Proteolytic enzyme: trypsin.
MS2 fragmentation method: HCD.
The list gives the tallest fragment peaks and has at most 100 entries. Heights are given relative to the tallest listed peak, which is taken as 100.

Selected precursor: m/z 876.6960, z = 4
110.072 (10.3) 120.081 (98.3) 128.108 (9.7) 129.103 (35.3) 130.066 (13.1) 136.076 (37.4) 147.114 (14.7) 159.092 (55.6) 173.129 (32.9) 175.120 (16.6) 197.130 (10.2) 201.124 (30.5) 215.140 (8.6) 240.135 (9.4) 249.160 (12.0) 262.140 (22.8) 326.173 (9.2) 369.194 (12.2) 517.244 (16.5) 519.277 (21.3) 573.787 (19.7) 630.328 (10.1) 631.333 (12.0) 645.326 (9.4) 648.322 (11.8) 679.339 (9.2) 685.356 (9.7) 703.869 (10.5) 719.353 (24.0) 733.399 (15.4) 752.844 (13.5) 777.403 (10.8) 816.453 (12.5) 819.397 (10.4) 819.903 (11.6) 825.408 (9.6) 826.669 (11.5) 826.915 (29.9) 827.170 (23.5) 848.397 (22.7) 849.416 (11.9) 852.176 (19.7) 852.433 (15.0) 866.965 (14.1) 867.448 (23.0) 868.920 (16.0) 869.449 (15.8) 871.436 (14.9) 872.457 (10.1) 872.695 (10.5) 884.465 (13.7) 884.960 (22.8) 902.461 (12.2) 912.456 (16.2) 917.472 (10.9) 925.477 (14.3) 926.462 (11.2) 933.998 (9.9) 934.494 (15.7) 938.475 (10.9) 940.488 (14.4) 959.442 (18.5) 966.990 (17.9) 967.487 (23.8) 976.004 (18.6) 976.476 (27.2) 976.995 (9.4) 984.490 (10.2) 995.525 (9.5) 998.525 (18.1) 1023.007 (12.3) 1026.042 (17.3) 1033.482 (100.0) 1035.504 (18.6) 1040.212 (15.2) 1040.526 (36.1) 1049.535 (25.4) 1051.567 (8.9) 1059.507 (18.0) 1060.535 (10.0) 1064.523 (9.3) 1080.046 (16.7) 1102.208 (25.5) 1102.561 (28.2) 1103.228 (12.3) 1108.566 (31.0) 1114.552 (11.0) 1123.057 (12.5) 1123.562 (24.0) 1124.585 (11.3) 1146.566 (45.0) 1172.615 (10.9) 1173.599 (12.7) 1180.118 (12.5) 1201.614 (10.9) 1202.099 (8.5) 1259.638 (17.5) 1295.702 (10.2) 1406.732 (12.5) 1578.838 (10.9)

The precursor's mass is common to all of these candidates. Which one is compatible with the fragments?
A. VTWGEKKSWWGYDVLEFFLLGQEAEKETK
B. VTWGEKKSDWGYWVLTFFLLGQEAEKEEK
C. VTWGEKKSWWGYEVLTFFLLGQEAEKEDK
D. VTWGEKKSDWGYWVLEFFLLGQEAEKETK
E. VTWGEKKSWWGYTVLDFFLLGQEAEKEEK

Pick C, VTWGEKKSWWGYEVLTFFLLGQEAEKEDK. Matched fragment ions of the b and y series: 7 for A, 4 for B, 30 for C, 3 for D and 8 for E.

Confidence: 0.99
Ion assignments: [(147.114, "y1"), (262.140, "y2"), (519.277, "y4"), (648.322, "y5"), (719.353, "y6"), (848.397, "y7"), (976.476, "y8"), (1033.482, "y9"), (517.244, "y9^2"), (1146.566, "y10"), (573.787, "y10^2"), (1259.638, "y11"), (630.328, "y11^2"), (1406.732, "y12"), (703.869, "y12^2"), (777.403, "y13^2"), (884.465, "y15^2"), (933.998, "y16^2"), (998.525, "y17^2"), (1080.046, "y18^2"), (1108.566, "y19^2"), (1201.614, "y20^2"), (826.669, "y27^4"), (201.124, "b2"), (1102.561, "b9"), (819.397, "b13^2"), (868.920, "b14^2"), (925.477, "b15^2"), (976.004, "b16^2"), (1049.535, "b17^2"), (1123.057, "b18^2"), (129.103, "y1-H2O"), (959.442, "y8-NH3"), (369.194, "b3-H2O"), (966.990, "b16-H2O^2"), (967.487, "b16-NH3^2"), (1040.526, "b17-H2O^2"), (1114.552, "b18-NH3^2"), (173.129, "a2"), (197.130, "internal-LT-H2O"), (215.140, "internal-LT"), (120.081, "imm. F"), (136.076, "imm. Y"), (159.092, "imm. W"), (819.903, "b13^2 isotope"), (826.915, "y27^4 isotope"), (827.170, "y27^4 2nd isotope"), (884.960, "y15^2 isotope"), (934.494, "y16^2 isotope"), (1123.562, "b18^2 isotope")]